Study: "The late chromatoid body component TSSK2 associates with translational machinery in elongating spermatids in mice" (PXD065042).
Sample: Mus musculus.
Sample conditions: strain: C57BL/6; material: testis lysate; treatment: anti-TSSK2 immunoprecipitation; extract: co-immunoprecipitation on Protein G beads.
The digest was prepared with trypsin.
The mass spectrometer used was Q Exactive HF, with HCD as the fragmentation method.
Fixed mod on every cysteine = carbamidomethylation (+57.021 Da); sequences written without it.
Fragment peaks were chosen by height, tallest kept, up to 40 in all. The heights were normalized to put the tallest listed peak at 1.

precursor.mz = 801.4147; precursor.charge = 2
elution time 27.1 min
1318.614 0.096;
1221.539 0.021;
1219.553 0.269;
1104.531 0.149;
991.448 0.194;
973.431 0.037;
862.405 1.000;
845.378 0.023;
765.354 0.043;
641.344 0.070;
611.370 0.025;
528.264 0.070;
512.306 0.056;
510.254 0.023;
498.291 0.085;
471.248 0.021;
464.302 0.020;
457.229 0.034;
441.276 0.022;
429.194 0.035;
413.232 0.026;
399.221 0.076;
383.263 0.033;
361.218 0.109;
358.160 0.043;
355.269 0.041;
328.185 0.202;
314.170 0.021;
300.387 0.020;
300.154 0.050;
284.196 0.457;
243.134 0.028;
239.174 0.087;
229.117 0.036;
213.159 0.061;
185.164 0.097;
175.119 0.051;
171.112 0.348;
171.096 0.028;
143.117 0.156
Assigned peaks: 175.119 = y1 +R; 361.218 = y3 +SV; 765.354 = y7; 862.405 = y8 +P; 991.448 = y9 +E; 1104.531 = y10 +L; 1219.553 = y11 +D; 171.112 = b2 +AV; 284.196 = b3 +L; 383.263 = b4 +V; 498.291 = b5 +D; 611.370 = b6 +L; 845.378 = y8-NH3; 973.431 = y9-H2O; 143.117 = a2; 355.269 = a4; 185.164 = int. VL-CO; 213.159 = int. VL; 229.117 = int. DL; 243.134 = int. LE; 328.185 = int. LVD; 358.160 = int. DLE; 457.229 = int. VDLE
Call: AVLVDLEPGTMDSVR, probability 99%
Modified residues: none | Calculated monoisotopic mass: 1600.8131 Da | Share of listed intensity explained: 83% | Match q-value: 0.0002 | Order taken from the database: A1-V2, G9-D12, S13-V14